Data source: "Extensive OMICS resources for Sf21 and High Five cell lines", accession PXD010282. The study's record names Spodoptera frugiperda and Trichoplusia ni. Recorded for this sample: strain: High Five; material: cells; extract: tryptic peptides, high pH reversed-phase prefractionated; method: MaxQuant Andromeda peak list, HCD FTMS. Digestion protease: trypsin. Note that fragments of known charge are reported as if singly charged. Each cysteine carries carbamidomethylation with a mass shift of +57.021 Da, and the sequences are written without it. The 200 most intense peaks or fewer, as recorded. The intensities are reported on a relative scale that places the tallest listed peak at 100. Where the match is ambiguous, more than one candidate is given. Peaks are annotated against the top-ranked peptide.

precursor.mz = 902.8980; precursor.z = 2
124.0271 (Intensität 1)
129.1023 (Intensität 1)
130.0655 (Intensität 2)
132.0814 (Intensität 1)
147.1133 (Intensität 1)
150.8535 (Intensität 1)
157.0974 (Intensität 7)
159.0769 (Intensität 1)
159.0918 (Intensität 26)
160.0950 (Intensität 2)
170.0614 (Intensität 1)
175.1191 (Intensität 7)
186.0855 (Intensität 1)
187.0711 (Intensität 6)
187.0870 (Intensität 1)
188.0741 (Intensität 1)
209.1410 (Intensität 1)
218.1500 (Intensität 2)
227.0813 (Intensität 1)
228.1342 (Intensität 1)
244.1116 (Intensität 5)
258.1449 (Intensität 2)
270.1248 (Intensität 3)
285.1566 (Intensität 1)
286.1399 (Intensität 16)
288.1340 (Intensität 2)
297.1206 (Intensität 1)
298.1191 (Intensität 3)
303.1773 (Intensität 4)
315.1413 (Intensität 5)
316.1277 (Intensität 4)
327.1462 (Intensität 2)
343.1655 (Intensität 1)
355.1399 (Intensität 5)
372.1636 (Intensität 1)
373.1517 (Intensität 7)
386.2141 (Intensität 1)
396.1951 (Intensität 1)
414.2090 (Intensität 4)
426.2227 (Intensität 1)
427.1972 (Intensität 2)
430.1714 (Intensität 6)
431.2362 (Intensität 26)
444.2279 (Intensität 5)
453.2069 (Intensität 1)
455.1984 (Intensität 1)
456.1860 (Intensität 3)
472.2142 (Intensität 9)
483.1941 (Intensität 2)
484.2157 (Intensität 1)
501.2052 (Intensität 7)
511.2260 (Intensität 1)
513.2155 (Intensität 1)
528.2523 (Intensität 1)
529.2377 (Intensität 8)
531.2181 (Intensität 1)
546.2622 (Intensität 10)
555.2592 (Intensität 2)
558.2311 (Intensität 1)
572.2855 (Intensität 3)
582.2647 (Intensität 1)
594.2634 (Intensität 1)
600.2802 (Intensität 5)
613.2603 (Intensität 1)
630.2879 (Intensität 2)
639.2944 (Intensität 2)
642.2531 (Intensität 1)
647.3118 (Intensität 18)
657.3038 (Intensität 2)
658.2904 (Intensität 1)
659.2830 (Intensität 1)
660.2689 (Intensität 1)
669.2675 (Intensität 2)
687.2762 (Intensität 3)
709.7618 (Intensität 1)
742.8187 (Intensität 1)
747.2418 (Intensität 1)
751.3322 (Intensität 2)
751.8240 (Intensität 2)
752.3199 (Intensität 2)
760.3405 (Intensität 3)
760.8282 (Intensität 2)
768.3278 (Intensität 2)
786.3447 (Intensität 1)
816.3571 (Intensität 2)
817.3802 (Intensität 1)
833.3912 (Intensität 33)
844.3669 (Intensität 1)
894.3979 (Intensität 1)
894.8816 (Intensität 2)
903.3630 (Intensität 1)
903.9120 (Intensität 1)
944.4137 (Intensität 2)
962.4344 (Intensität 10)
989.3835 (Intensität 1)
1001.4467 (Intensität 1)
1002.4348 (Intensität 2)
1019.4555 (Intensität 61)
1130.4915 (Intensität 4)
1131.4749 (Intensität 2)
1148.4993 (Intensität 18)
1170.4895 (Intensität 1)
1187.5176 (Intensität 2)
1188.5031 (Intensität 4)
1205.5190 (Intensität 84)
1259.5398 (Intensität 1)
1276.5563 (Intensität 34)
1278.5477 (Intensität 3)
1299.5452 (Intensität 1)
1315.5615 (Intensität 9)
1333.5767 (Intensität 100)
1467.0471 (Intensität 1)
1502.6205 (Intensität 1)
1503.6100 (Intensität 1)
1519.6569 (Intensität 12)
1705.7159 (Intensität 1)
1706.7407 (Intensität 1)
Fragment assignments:
175.1191 y1 +R
303.1773 y2 +Q
431.2362 y3 +Q
546.2622 y4 +D
647.3118 y5 +T
833.3912 y6 +W
962.4344 y7 +E
1019.4555 y8 +G
1148.4993 y9 +E
1205.5190 y10 +G
1276.5563 y11 +A
1333.5767 y12 +G
1519.6569 y13 +W
1705.7159 y15 +GE
157.0974 b2 +VG
286.1399 b3 +E
472.2142 b4 +W
529.2377 b5 +G
600.2802 b6 +A
657.3038 b7 +G
786.3447 b8 +E
1259.5398 b12
1502.6205 b14 +DQ
414.2090 y3-NH3
528.2523 y4-H2O
630.2879 y5-NH3
816.3571 y6-NH3
1001.4467 y8-H2O
1002.4348 y8-NH3
1130.4915 y9-H2O
1131.4749 y9-NH3
1187.5176 y10-H2O
1188.5031 y10-NH3
594.2634 y10-H2O(2+)
1315.5615 y12-H2O
658.2904 y12-H2O(2+)
751.3322 y13-H2O(2+)
751.8240 y13-NH3(2+)
844.3669 y15-H2O(2+)
511.2260 b5-H2O
582.2647 b6-H2O
639.2944 b7-H2O
768.3278 b8-H2O
129.1023 a2
258.1449 a3
444.2279 a4
572.2855 a6
159.0769 internal-GE-CO
186.0855 internal-GAG
187.0711 internal-GE
270.1248 internal-WT-H2O
288.1340 internal-WT
298.1191 internal-EW-H2O
316.1277 internal-EW
355.1399 internal-GEW-H2O
373.1517 internal-GEW
430.1714 internal-GEWG
531.2181 internal-WTDQ
159.0918 imm(W)
160.0950 imm(W) iso1
188.0741 internal-GE iso1
752.3199 y13-NH3(2+) iso1
Putative peptide: VGEWGAGEGEWTDQQR [firm]
Modifications: none
Formula: C77H109N23O28
Monoisotopic mass: 1803.7812 Da
Cleavages seen: 15 of 15